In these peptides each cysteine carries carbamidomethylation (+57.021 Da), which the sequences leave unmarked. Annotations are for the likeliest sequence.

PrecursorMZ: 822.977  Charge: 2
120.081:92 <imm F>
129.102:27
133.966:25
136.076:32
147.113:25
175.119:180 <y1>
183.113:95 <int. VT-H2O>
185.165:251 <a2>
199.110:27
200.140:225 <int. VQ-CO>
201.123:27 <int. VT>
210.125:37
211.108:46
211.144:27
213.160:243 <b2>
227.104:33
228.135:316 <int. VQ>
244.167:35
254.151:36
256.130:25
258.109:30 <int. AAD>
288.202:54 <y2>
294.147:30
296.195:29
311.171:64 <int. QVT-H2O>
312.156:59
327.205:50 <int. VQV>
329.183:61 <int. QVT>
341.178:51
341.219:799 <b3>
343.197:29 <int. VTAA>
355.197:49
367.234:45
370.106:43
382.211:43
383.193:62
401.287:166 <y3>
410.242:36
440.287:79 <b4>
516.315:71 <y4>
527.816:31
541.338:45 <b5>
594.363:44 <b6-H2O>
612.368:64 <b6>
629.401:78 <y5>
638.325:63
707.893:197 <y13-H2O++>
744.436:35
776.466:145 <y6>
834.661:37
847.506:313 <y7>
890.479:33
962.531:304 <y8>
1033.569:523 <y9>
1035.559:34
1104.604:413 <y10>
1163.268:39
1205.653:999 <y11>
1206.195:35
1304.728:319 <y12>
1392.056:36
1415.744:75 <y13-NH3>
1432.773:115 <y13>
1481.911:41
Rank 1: IVQVTAADAFLDLIR (confidence 0.99)
Theoretical neutral mass: 1643.9247 Da
Explained intensity: 84%
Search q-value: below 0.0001
Order not fixed by the main ion series: I1-V2

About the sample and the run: Source organism: Mus musculus. Conditions of this sample: material: brain tryptic digest; dose: 100 ng peptide injected. The proteins had been digested by trypsin. Precursors were fragmented using HCD; instrument: Q Exactive.